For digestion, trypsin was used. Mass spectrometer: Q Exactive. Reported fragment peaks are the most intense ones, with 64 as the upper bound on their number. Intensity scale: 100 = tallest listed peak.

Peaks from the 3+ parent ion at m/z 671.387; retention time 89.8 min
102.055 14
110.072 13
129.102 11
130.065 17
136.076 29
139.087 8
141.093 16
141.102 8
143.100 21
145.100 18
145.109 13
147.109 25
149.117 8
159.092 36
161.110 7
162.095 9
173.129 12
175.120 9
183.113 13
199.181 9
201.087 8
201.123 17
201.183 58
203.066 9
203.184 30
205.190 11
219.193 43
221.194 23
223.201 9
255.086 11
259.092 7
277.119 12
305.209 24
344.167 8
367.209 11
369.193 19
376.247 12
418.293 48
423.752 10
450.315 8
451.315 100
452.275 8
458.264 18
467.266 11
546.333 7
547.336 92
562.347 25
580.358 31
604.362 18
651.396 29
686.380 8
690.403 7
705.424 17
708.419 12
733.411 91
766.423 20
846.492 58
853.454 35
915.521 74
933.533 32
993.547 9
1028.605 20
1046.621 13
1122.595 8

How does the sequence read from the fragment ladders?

The precursor is at m/z 671.387, its charge is 3+, and its neutral mass is 2011.139 Da.

In the y series, reading runs from the C-terminus and begins at water plus a proton (19.018):
y1 451.315: +432.297 = K(+304.21)
y2 580.358: +129.043 = E
y3 651.396: +71.038 = A
y4 766.423: +115.027 = D
y5 853.454: +87.031 = S
MH+ minus the last y ion: 1158.69 = a gap, left open

b fragments, read from the N-terminus, starting with one proton (1.007):
b1 418.293: +417.286 = L/I with the terminal +304.21
b2 547.336: +129.043 = E
b3 733.411: +186.075 = W
b4 846.492: +113.081 = L/I
b5 933.533: +87.041 = S
b6 1046.621: +113.088 = L/I

Given the precursor mass, the b ion at 1046.621 and the y ion at 853.454 break bonds that are 113.08 apart: L/I

Peptide matched to the spectrum: [iTRAQ8plex]-LEWLSLLSDAEK[iTRAQ8plex], computed mass 2011.145 Da. The steps do not tell L from I, so the letters chosen there are not shown by the ladders.

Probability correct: 0.99
Annotation: 451.315 y1, 547.336 b2, 733.411 b3, 915.521 b5-H2O, 846.492 b4, 418.293 b1, 159.092 imm W, 853.454 y5, 933.533 b5, 580.358 y2, 651.396 y3, 562.347 y2-H2O, 305.209 cleaved tag, 1028.605 b6-H2O, 766.423 y4, 705.424 a3, 201.123 int(LS), 102.055 imm E, 1046.621 b6, 183.113 int(LS-H2O), 173.129 int(LS-CO), 203.066 int(SD), 201.087 int(AE)